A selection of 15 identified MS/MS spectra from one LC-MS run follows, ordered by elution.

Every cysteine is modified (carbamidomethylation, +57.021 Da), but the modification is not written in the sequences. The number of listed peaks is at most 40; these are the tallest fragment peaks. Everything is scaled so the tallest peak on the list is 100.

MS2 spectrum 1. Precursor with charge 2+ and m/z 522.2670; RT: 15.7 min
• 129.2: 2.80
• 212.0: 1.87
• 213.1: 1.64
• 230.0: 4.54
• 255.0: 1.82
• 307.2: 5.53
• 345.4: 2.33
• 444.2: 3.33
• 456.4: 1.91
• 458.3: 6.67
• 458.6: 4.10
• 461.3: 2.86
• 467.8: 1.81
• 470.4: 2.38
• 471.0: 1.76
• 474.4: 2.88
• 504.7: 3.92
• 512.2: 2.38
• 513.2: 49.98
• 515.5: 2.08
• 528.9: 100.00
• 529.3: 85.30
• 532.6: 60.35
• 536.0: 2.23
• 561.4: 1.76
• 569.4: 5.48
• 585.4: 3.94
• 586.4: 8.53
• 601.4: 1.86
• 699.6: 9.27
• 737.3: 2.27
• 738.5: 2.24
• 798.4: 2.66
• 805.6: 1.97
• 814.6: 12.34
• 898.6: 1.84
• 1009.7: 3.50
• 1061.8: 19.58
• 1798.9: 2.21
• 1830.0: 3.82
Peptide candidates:
- TKDLAAHCK, probability 0.99
Matched intensity: 45%
Peak labels:
129.2,y1-H2O
307.2,y2
345.4,b3
444.2,y3
458.3,b4
512.2,b5-NH3
513.2,precursor-H2O++
515.5,y4
529.3,b5
569.4,y5-NH3
586.4,y5
699.6,y6
737.3,b7
814.6,y7

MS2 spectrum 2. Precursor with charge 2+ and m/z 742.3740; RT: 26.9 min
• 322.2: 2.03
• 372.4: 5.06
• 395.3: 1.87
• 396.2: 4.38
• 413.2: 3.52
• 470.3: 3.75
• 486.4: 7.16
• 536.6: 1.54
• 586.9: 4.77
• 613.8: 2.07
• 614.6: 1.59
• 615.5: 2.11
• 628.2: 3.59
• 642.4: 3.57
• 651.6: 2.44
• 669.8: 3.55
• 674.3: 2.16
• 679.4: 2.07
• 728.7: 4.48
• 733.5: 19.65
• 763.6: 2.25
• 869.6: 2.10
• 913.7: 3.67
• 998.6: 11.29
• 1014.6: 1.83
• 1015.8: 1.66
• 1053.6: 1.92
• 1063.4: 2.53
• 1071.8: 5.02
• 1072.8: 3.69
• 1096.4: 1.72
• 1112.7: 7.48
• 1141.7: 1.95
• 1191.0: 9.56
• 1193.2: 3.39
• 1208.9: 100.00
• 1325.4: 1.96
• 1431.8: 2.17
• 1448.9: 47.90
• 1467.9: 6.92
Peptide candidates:
- FQHGTGQLENPQK, probability 0.99
Matched intensity: 65%
Peak labels:
372.4,y3
395.3,b3-H2O
396.2,b3-NH3
413.2,b3
470.3,b4
486.4,y4
615.5,y5
728.7,y6
733.5,precursor-H2O++
869.6,b8
913.7,y8
998.6,b9
1053.6,y10-H2O
1071.8,y10
1072.8,y10 M+1
1112.7,b10
1191.0,y11-H2O
1208.9,y11

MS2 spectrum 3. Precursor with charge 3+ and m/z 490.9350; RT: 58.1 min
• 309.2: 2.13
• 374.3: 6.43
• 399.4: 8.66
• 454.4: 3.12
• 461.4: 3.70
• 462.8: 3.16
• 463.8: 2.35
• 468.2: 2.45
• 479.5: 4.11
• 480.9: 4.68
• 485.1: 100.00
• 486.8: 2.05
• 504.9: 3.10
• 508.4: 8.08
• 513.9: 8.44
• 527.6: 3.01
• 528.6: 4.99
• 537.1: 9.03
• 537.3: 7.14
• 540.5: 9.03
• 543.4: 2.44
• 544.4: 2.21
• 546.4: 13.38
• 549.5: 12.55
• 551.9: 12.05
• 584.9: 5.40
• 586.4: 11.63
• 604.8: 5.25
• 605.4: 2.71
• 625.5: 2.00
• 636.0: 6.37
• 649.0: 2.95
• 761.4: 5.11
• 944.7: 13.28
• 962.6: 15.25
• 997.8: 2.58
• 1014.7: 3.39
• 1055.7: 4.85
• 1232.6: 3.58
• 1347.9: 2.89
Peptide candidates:
- VTVVGAGNVGATAAQR, probability 0.99
Matched intensity: 70%
Peak labels:
309.2,y6++
374.3,y3
399.4,b4 or b9++
454.4,b11-H2O++
485.1,precursor-H2O+++
504.9,b12-H2O++
508.4,y11++
513.9,b12++
527.6,b6
537.1,y12++
540.5,b13-H2O++
546.4,y5
549.5,b13++
584.9,b14++
586.4,y13++
636.0,y14++
649.0,b15++
944.7,y10

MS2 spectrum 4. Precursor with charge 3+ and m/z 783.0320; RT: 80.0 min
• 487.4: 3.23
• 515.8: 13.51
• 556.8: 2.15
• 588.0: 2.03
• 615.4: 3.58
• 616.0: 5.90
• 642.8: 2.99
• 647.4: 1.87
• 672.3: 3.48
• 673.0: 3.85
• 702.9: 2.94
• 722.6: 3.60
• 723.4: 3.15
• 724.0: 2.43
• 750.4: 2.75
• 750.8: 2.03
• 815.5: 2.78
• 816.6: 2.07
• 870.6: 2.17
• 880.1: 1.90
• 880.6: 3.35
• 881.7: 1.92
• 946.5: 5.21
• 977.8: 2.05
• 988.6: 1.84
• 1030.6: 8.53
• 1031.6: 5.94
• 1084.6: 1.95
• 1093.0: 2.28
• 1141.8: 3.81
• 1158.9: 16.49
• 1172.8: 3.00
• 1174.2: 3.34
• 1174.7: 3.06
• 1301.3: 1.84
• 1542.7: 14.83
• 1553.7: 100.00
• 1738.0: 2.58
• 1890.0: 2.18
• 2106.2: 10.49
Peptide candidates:
- QLSEMESVTLAKPEASGETPDK, probability 0.90
Matched intensity: 35%
Peak labels:
515.8,y10++
615.4,y12++
672.3,y13++
702.9,y20+++
722.6,y14++
815.5,y16++
1030.6,y10
1031.6,y10 M+1
1158.9,y11
1172.8,b11-NH3
1542.7,y15
1890.0,y18
2106.2,y20

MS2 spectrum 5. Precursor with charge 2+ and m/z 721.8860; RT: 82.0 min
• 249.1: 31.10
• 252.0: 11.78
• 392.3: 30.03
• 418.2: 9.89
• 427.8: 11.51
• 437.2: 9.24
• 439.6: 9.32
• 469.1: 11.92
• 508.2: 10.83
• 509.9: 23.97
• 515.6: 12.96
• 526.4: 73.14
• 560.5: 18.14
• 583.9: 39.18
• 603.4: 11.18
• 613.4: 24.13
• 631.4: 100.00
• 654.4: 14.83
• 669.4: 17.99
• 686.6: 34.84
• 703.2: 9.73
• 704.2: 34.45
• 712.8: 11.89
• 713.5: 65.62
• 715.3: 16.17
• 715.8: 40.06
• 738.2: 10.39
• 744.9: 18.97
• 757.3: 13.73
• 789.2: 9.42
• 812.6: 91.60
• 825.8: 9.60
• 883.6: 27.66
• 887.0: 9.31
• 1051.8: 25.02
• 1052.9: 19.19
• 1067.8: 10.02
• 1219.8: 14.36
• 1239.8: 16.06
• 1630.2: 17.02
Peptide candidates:
- IYDPAAPTPELAGK, probability 0.90
Matched intensity: 58%
Peak labels:
249.1,a2
392.3,b3
469.1,y10-H2O++
526.4,y11++
560.5,b5
583.9,y12++
603.4,a6
613.4,b6-H2O
631.4,b6
712.8,precursor-H2O++
715.8,y7
812.6,y8
883.6,y9
1051.8,y11
1052.9,y11 M+1
1239.8,b12

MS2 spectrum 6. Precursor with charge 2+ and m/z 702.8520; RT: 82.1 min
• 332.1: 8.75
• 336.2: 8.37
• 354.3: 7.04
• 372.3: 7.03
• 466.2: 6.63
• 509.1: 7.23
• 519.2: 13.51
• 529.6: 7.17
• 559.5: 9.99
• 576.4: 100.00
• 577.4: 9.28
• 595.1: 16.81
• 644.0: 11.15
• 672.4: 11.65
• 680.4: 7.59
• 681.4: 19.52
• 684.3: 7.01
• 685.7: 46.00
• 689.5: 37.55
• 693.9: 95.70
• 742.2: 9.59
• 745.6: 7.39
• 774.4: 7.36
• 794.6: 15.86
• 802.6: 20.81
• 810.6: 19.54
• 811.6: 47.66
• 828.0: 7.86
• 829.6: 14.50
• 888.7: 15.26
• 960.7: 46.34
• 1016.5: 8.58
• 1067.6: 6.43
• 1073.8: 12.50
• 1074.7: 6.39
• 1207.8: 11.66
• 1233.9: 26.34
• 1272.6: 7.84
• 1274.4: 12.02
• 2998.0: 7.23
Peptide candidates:
- GNCIGTLLGEENK, probability 0.99
Matched intensity: 64%
Peak labels:
332.1,b3
336.2,y6-H2O++
372.3,y3-H2O
519.2,y4
559.5,y5-NH3
576.4,y5
577.4,y5 M+1
672.4,y6-NH3
689.5,y6
693.9,precursor-H2O++
802.6,y7
811.6,b8-H2O
829.6,b8
960.7,y9
1073.8,y10
1074.7,y10 M+1
1233.9,y11

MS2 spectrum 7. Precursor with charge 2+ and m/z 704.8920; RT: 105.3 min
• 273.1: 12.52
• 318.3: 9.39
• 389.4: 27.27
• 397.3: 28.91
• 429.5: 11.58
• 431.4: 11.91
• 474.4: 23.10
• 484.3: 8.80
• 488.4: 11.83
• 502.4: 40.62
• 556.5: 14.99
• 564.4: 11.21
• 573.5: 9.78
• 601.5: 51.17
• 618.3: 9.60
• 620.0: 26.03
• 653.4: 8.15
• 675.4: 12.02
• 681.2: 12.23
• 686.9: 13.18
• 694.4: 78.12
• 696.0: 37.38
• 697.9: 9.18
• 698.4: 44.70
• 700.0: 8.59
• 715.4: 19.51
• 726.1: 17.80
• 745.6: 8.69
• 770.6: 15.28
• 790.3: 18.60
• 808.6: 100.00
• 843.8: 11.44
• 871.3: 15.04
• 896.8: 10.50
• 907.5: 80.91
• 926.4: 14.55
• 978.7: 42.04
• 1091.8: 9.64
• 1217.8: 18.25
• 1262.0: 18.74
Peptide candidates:
- LGFIAVNPEASYK, probability 0.99
Matched intensity: 60%
Peak labels:
318.3,b3
397.3,y3
431.4,b4
474.4,a5
502.4,b5
573.5,a6
601.5,b6
620.0,y11++
694.4,y6
696.0,precursor-H2O++
715.4,b7
808.6,y7
907.5,y8
978.7,y9

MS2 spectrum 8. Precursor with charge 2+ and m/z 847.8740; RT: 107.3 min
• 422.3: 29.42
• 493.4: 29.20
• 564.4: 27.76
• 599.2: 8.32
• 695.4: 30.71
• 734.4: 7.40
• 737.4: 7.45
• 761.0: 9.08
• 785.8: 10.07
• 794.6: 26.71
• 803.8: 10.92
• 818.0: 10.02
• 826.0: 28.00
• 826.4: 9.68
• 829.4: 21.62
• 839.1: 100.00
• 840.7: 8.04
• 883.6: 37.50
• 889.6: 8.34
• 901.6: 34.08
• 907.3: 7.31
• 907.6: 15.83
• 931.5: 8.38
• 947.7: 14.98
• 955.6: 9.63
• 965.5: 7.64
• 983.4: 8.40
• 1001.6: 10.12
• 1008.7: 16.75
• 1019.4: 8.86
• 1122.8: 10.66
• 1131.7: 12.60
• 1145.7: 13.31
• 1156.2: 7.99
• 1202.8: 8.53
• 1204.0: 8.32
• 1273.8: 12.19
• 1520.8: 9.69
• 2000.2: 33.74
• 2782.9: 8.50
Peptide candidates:
- DIADGTNTLVMAACSR, probability 0.99
Matched intensity: 60%
Peak labels:
422.3,y3
493.4,y4
564.4,y5
695.4,y6
794.6,y7
839.1,precursor-H2O++
883.6,b9-H2O
889.6,y8-H2O
901.6,b9
907.6,y8
1008.7,y9
1122.8,y10
1131.7,b11
1202.8,b12
1273.8,b13
1520.8,b15

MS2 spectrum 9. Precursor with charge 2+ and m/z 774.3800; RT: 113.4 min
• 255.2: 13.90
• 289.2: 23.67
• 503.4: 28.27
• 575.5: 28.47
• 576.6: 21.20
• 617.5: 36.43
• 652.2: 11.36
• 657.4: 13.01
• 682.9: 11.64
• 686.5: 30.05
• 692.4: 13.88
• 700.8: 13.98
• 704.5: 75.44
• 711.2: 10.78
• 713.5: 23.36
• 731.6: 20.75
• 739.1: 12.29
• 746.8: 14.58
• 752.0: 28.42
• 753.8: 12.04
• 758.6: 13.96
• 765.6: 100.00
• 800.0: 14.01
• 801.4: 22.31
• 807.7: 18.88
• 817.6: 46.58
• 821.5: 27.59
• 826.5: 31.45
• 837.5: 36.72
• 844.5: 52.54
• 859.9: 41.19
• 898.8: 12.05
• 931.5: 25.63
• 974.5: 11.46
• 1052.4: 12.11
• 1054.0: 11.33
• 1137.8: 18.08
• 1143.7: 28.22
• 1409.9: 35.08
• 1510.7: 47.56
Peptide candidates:
- ELMEEVISNVDNR, probability 0.90
Matched intensity: 44%
Peak labels:
289.2,y2
503.4,b4 or y4
617.5,y5
704.5,y6
713.5,b6-H2O
731.6,b6
765.6,precursor-H2O++
817.6,y7
826.5,b7-H2O
844.5,b7
931.5,b8

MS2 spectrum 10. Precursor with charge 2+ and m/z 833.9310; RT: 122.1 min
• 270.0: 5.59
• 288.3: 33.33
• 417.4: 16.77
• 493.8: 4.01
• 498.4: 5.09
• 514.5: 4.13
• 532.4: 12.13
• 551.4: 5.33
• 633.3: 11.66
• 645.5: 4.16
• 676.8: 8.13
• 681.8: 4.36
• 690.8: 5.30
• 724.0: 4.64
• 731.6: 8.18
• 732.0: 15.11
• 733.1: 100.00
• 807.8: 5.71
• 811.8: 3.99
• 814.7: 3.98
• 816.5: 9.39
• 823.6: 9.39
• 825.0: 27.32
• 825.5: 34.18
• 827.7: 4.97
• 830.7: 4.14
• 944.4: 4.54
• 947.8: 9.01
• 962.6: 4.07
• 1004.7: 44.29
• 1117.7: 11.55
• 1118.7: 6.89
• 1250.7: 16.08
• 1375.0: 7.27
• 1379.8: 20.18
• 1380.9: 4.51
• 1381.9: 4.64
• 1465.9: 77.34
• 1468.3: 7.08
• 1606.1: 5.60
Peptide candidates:
- SDLSFIGTWKDEIR, probability 0.99
Matched intensity: 58%
Peak labels:
288.3,y2 or a3
417.4,y3
493.8,y8-H2O++
514.5,y4-H2O
532.4,y4 or b5-H2O
633.3,y10++
645.5,b6-H2O
676.8,y11++
724.0,y12-H2O++
733.1,y12++
825.0,precursor-H2O++
947.8,y7
1004.7,y8
1117.7,y9
1250.7,b11
1379.8,b12
1380.9,b12 M+1

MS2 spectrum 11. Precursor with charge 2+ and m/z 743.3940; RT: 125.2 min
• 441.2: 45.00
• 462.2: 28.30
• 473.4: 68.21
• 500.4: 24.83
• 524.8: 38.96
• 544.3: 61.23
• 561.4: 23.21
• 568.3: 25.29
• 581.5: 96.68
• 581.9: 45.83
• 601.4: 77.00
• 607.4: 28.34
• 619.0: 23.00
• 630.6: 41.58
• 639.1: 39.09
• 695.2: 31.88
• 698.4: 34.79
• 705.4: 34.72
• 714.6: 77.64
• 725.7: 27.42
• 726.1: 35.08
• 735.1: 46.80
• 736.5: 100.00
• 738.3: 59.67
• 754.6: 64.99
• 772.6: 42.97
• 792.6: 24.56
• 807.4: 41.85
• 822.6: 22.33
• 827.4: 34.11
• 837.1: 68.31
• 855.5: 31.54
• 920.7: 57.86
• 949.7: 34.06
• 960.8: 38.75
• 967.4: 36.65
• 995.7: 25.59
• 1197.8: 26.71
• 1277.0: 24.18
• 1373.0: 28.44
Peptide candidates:
- SDIAGAGSLIGALANR, probability 0.90
Matched intensity: 24%
Peak labels:
473.4,y4
544.3,y5
601.4,y6
714.6,y7
772.6,b9
827.4,y8
995.7,b12-H2O
1197.8,b14

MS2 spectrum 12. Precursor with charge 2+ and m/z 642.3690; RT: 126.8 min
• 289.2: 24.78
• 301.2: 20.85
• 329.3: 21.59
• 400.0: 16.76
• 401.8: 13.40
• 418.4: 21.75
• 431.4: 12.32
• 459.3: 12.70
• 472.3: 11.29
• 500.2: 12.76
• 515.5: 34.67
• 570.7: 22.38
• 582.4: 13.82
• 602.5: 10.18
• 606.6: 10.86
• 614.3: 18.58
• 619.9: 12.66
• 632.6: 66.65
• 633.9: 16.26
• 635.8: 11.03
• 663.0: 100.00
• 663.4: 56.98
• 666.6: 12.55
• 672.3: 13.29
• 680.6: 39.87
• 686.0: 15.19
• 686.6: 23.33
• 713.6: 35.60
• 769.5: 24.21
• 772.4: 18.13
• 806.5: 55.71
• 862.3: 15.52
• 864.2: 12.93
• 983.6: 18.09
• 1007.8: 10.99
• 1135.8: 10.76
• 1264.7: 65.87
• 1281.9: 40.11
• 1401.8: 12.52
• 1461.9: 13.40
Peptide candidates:
- TLADAVVVTLGPK, probability 0.95
Matched intensity: 18%
Peak labels:
301.2,y3
472.3,b5
500.2,y10++
515.5,y5
614.3,y6
713.6,y7
769.5,b8
983.6,b10

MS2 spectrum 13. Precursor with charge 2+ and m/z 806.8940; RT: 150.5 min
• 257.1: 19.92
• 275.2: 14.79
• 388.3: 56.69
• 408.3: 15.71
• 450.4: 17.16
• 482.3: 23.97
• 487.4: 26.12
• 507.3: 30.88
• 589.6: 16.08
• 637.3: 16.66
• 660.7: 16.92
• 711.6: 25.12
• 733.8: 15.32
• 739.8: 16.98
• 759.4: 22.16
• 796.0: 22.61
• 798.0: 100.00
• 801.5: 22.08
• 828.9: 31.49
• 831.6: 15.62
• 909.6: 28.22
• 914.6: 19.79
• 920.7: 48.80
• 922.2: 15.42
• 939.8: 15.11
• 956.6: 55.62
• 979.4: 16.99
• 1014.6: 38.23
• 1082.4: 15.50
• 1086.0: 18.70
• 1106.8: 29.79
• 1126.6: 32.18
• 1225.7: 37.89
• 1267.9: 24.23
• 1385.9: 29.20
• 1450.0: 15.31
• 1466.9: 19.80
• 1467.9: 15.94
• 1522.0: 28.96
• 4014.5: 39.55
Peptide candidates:
- LYMVDADGNFVLQQ, probability 0.99
Matched intensity: 42%
Peak labels:
275.2,y2
388.3,y3
408.3,b3
487.4,y4
507.3,b4
798.0,precursor-H2O++
920.7,y8
979.4,b9
1106.8,y10
1126.6,b10
1225.7,b11
1466.9,b13
1467.9,b13 M+1

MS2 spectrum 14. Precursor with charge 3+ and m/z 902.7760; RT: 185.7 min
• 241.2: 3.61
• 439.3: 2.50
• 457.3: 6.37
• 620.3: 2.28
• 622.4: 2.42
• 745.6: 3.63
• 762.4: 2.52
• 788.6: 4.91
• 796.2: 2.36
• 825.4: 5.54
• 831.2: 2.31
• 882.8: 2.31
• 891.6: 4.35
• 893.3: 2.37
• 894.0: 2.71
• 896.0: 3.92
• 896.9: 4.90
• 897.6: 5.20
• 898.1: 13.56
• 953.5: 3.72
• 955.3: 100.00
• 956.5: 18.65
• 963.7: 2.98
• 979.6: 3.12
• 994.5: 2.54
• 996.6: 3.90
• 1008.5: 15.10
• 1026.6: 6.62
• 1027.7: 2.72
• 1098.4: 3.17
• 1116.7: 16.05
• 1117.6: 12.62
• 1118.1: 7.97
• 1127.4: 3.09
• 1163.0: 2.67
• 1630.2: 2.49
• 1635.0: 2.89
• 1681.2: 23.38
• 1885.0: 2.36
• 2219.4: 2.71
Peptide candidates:
- ESEEYCDIPIVMLTAVADHVASTR, probability 0.90
Matched intensity: 53%
Peak labels:
620.3,b5-H2O
831.2,y22+++
896.9,precursor-H2O+++
897.6,y17++
955.3,y18++
1008.5,b8-H2O
1116.7,y20++
1681.2,y16

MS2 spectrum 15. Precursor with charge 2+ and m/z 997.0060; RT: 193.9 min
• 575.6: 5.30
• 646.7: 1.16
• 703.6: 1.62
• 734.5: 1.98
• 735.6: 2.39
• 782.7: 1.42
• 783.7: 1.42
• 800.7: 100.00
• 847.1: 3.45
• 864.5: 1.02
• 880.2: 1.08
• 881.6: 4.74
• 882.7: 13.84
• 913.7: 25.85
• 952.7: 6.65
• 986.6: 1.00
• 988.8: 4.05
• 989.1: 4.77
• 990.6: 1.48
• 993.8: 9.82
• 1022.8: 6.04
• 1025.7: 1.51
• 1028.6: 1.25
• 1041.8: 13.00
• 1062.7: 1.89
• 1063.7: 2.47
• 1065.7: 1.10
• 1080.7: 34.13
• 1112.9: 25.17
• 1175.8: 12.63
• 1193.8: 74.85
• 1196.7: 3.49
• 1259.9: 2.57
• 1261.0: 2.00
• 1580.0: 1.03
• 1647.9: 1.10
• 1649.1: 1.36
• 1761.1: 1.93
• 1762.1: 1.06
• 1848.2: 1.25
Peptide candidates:
- VMALGDFFAQIPGADILSK, probability 0.90
Matched intensity: 82%
Peak labels:
575.6,y5
703.6,y7
734.5,b7
800.7,y8
881.6,b8
913.7,y9
952.7,b9
1041.8,y10
1062.7,b10-H2O
1063.7,b10-NH3
1080.7,b10
1112.9,y11
1175.8,b11-H2O
1193.8,b11
1259.9,y12
1261.0,y12 M+1

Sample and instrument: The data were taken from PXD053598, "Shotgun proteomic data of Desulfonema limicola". Sample: Desulfonema limicola str. Jadebusen. Cell pellets lysed in urea/thiourea buffer, reduced, alkylated, trypsin in-solution digest; 1 µg peptides on nanoRSLC trap plus 25 cm C18 column, 240-min gradient, captive spray ESI positive, amaZon speed ETD ion trap, top-20 MS/MS. Enzymatic digestion was performed using trypsin. Measured on Bruker Daltonics amaZon series. The fragment scans are low resolution (about ±0.5 m/z).